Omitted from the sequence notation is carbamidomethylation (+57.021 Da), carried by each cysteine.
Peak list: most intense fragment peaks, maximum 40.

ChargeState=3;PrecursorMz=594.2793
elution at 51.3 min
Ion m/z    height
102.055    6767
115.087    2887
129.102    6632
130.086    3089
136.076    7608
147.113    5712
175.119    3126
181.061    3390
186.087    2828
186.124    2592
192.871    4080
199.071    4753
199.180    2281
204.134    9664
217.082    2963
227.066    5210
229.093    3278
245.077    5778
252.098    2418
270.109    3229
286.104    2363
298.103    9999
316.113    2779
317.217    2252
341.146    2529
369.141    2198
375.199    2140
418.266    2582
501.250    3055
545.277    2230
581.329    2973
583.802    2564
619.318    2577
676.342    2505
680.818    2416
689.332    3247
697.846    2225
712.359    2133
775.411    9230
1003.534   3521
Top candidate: EDAANNYAR[Deamidated]GHYTIGK
P(correct): 0.40
Runners-up: EDAAN[Deamidated]NYARGHYTIGK 0.30; EDAANN[Deamidated]YARGHYTIGK 0.30
The fragments leave the site open.
Observed mass: 1779.816 Da
What each peak is, taking the likeliest candidate: 102.055: a1, 129.102: y1-H2O, 130.086: y1-NH3, 136.076: immonium Y, 147.113: y1, 186.087: int AN, 186.124: y2-H2O, 204.134: y2, 217.082: a2, 227.066: b2-H2O, 229.093: int NN, 245.077: b2, 298.103: b3-H2O, 316.113: b3, 317.217: y3, 369.141: b4-H2O, 418.266: y4, 581.329: y5, 583.802: y10(2+), 689.332: y12-NH3(2+), 697.846: y12(2+), 775.411: y7, 1003.534: y9

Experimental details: The biological source of the sample is Homo sapiens. Recorded for this sample: material: saliva; clinical group: healthy; fraction: 6. The peptides come from proteins digested with trypsin. Fragmentation = HCD.